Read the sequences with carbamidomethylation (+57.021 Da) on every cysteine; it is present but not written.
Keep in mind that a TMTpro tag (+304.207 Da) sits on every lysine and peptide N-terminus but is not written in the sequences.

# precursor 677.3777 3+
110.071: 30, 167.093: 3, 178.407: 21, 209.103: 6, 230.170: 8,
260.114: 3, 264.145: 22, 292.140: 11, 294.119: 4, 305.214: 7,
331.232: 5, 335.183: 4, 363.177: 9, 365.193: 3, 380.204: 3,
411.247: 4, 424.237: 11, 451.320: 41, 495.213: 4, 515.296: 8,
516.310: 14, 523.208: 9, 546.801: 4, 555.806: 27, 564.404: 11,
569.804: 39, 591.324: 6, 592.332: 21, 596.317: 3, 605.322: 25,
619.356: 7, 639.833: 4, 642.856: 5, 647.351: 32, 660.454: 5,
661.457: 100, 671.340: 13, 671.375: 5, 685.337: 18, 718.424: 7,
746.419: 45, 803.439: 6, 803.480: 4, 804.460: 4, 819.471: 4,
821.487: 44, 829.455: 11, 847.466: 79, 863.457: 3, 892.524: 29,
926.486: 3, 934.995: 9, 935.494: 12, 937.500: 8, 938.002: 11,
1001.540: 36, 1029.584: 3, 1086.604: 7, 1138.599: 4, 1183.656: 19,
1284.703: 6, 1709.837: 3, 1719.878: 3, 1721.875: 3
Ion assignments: 110.071 imm H | 209.103 int(HA) | 292.140 int(PGH) | 305.214 intact tag | 331.232 y3++ | 363.177 int(PGHA) | 411.247 y4++ | 451.320 y1+ | 515.296 y6++ | 516.310 b2+ | 523.208 int(PGHAC) | 564.404 y2+ | 569.804 b8++ | 592.332 y8++ | 596.317 b9-H2O++ | 605.322 b9++ | 619.356 a3+ | 642.856 y9++ | 647.351 b3+ | 661.457 y3+ | 671.375 precursor-H2O+++ | 685.337 b10++ | 718.424 a4+ | 746.419 b4+ | 803.480 y4-H2O+ | 804.460 y4-NH3+ | 819.471 a5+ | 821.487 y4+ | 829.455 b5-H2O+ | 847.466 b5+ | 892.524 y5+ | 1001.540 b7+ | 1029.584 y6+ | 1086.604 y7+ | 1138.599 b8+ | 1183.656 y8+ | 1284.703 y9+
ID: PNMVTPGHACPIK
Estimated probability: 0.99
Intensity explained: 77% | Bond coverage: 11 of 12 | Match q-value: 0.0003 | From protein: Fructose-bisphosphate aldolase C (ALDOC, P09972) | Taxon: Homo sapiens | Neutral mass: 2029.111 Da

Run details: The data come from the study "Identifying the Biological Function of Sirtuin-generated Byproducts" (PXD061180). The specimen is from Homo sapiens. Sample conditions: strain: HCT116; material: cell lysate; extract: soluble fraction after 48-58 °C heat gradient; multiplexed treatments: water control, O-acetyl-ADP-ribose, ADP-ribose, nicotinamide, NAD, AMP (1 mM each). Digestion protease: trypsin. MS/MS on Orbitrap Fusion Lumos, fragmentation by HCD.